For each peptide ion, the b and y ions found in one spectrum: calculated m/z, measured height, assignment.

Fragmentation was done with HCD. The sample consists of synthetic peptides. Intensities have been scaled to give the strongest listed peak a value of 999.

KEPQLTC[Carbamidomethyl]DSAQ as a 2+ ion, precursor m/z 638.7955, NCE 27
147.076 999 y1
218.114 257 y2
258.145 95 b2
305.146 37 y3
355.198 11 b3
420.173 29 y4
483.256 121 b4
486.726 26 b8 2+
530.242 94 b9 2+
565.761 66 b10 2+
580.203 93 y5
596.340 260 b5
681.251 152 y6
697.388 113 b6
794.335 49 y7
857.419 46 b7
972.445 100 b8
1019.446 157 y9
1059.478 193 b9
1130.515 536 b10

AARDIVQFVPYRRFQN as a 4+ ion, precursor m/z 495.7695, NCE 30
133.061 20 y1
143.081 7 b2
207.608 35 b4 2+
264.150 18 b5 2+
299.183 10 b3
313.685 25 b6 2+
327.507 10 y7 3+
360.530 5 y8 3+
360.699 5 y5 2+
377.714 23 b7 2+
414.210 222 b4
442.230 6 y6 2+
451.248 12 b8 2+
452.239 4 y10 3+
490.757 348 y7 2+
527.294 632 b5
540.291 165 y8 2+
564.289 5 y4
613.332 35 y14 3+
613.825 790 y9 2+
626.362 252 b6
637.011 33 y15 3+
677.854 999 y10 2+
727.389 49 y11 2+
754.421 68 b7
901.489 24 b8
980.506 6 y7

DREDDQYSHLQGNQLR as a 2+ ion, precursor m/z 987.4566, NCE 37
175.119 841 y1
516.205 759 b4
631.232 999 b5
715.385 368 y6
828.469 257 y7
929.943 292 y15 2+
965.528 362 y8
1052.560 467 y9
1215.623 287 y10
1343.682 579 y11
1387.587 334 b11
1458.708 329 y12

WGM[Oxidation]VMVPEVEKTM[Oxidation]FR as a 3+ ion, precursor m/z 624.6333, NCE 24
244.108 177 b2
391.143 384 b3
463.742 64 y7 2+
490.212 140 b4
570.270 150 y4
576.790 999 y9 2+
626.324 502 y10 2+
691.844 856 y11 2+
720.321 75 b6
741.378 913 y12 2+
814.896 485 y13 2+
827.408 80 y6
843.407 711 y14 2+
1152.572 359 y9

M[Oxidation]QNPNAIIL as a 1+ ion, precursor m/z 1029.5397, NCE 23
276.101 61 b2
390.144 119 b3
487.197 14 b4
601.240 75 b5
640.403 444 y6
672.277 349 b6
754.446 113 y7
785.361 999 b7
898.445 693 b8

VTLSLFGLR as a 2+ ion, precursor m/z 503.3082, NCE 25
175.119 29 y1
201.123 607 b2
288.203 17 y2
303.192 16 y5 2+
314.207 27 b3
345.224 165 y3
346.708 5 y6 2+
401.239 70 b4
403.250 130 y7 2+
453.774 60 y8 2+
492.293 449 y4
514.324 25 b5
605.377 272 y5
661.392 10 b6
692.409 800 y6
718.413 2 b7
805.493 999 y7
831.497 2 b8
906.541 241 y8

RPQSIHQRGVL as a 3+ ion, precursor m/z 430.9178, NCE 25
132.102 439 y1
235.130 66 b4 2+
254.161 87 b2
355.209 915 y6 2+
360.201 403 b6 2+
382.220 67 b3
424.230 87 b7 2+
444.293 86 y4
469.252 517 b4
502.281 108 b8 2+
530.792 221 b9 2+
567.823 208 y10 2+
572.352 999 y5
580.326 999 b10 2+
582.336 936 b5
709.410 807 y6
719.395 65 b6
909.526 55 y8

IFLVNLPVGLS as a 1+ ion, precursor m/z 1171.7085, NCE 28
219.134 5 y2
261.160 221 b2
276.155 22 y3
374.244 285 b3
472.277 999 y5
473.312 94 b4
585.361 167 y6
587.355 345 b5
699.404 19 y7
700.439 275 b6
797.492 22 b7
798.472 5 y8
896.560 17 b8
911.556 3 y9
953.582 37 b9
1066.666 22 b10

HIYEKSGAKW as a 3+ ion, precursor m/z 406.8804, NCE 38
202.618 4 y3 2+
205.097 186 y1
231.129 6 y4 2+
251.150 999 b2
274.645 8 y5 2+
333.192 309 y2
336.179 14 b5 2+
338.692 11 y6 2+
379.695 26 b6 2+
404.229 53 y3
408.206 15 b7 2+
414.214 292 b3
443.725 8 b8 2+
461.251 111 y4
484.745 6 y8 2+
507.772 9 b9 2+
543.256 122 b4
548.283 147 y5
671.351 14 b5
676.378 41 y6
805.420 16 y7
886.442 4 b8
968.484 12 y8

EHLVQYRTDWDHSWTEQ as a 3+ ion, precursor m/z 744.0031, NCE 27
147.076 881 y1
267.109 999 b2
276.119 174 y2
377.167 193 y3
380.193 443 b3
463.746 18 b7 2+
479.261 76 b4
514.270 14 b8 2+
563.246 95 y4
571.783 55 b9 2+
607.320 30 b5
650.278 51 y5
664.823 8 b10 2+
722.336 84 b11 2+
730.813 19 y11 2+
787.337 57 y6
790.866 145 b12 2+
812.345 84 y12 2+
834.382 188 b13 2+
876.374 117 y13 2+
902.364 23 y7
925.908 266 y14 2+
927.421 58 b14 2+
977.945 60 b15 2+
982.450 410 y15 2+
1042.466 124 b16 2+
1088.443 38 y8
1142.559 31 b9
1304.518 11 y10
1328.638 16 b10
1443.665 65 b11